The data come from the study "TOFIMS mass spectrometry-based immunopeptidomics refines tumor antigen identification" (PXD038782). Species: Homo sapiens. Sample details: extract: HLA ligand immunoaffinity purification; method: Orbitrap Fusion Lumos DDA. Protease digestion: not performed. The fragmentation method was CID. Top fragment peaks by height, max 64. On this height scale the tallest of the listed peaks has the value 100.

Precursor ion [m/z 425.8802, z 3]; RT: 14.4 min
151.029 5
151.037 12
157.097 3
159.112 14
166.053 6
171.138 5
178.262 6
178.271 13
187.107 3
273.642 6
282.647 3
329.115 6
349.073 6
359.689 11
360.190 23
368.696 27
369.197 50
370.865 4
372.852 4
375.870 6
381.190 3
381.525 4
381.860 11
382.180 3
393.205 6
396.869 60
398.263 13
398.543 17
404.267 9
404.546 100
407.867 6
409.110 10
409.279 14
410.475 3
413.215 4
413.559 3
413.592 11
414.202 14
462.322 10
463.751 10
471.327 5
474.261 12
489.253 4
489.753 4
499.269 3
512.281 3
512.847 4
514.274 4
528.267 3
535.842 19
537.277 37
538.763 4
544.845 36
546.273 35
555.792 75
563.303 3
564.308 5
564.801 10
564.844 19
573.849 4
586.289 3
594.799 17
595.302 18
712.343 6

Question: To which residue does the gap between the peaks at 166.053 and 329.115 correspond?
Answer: The spacing comes out at 163.062. That corresponds to tyrosine (Y), residue mass 163.063.

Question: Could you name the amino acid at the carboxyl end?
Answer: Residue: methionine (M).

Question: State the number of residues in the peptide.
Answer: It has 10 residues.

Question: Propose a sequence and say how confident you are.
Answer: SPNKHNRLYM(ox)
P(correct): 0.99

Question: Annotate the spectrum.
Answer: 404.546: p-CH4SO+++; 555.792: b9++; 396.869: y9+++; 546.273: y8++; 595.302: y9++ isotope; 594.799: y9++; 474.261: b8++; 329.115: y2; 712.343: y5; 273.642: b5-H2O++; 166.053: y1; 514.274: y8-CH4SO++; 489.753: y7++ isotope; 489.253: y7++; 586.289: y9-NH3++; 157.097: a2; 282.647: b5++